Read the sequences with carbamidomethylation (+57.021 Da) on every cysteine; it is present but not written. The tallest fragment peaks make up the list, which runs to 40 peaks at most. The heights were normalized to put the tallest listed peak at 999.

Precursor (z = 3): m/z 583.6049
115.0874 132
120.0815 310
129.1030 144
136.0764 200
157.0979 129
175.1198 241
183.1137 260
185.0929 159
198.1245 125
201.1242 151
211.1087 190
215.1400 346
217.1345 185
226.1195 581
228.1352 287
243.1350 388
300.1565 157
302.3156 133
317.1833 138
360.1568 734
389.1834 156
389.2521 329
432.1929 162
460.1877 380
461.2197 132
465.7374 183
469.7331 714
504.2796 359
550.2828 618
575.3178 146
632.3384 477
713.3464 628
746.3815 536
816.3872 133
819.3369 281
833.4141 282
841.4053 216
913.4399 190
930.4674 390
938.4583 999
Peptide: LEGCPFDPSNGADLTR [confident, 99%]
Modified residues: only the fixed ones
Molecular formula: C73H113N21O27S
Calculated mass: 1747.7835 Da
Bonds covered: 11 of 15
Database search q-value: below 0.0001
Source protein: NLR family pyrin domain containing 8 (NLRP8, E1BL33)
Position in protein: 797-812
Protein's organism: Bos taurus
Interpreted peaks:
120.0815 F immonium
157.0979 internal PS-CO
175.1198 y1
185.0929 internal PS
215.1400 a2
243.1350 b2
300.1565 b3
360.1568 internal PFD
389.2521 y3
432.1929 a4
460.1877 b4
465.7374 y9(2+)
504.2796 y4
575.3178 y5
632.3384 y6
746.3815 y7
816.3872 y8-NH3
819.3369 b7
833.4141 y8
913.4399 y9-NH3
930.4674 y9

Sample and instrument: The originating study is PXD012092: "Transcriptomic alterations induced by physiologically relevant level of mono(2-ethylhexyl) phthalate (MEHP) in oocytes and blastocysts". The sample material stems from Bos taurus. Recorded for this sample: material: in vitro matured oocytes (pool of 200). enzyme=trypsin. The spectra were recorded on Q Exactive.